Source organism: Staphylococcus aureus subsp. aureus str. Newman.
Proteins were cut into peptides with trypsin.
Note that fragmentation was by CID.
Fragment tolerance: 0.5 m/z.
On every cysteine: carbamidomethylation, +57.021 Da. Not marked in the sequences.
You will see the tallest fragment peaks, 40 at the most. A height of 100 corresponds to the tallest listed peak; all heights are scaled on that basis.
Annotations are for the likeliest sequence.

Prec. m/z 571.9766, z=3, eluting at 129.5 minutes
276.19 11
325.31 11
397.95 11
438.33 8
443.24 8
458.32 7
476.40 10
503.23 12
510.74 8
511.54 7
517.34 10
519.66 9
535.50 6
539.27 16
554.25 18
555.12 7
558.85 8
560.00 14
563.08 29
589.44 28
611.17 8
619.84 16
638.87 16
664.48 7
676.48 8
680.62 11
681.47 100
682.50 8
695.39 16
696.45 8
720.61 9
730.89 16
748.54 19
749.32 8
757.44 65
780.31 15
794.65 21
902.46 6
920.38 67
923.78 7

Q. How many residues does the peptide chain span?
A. The peptide is 15 residues long.

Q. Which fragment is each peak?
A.
325.31  y3 +AVK[Label:13C(6)15N(2)]
438.33  y4 +L
681.47  y6 +NE
794.65  y7 +I
397.95  y7(2+)
923.78  y8 +E
619.84  y11(2+) +ISD
757.44  y13(2+) +FQ
476.40  b4
589.44  b5 +I
676.48  b6 +S
920.38  b8 +DE
517.34  b9(2+) +I
638.87  b11(2+) +NE
695.39  b12(2+) +L
730.89  b13(2+) +A
664.48  y6-NH3
748.54  y13-H2O(2+)
458.32  b4-H2O
902.46  b8-H2O
682.50  y6 isotope

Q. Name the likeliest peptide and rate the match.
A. SIFQISDEINELAVK[Label:13C(6)15N(2)]
Probability correct: 99%

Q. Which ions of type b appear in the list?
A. b4, b5, b6, b8, b9, b11, b12 and b13.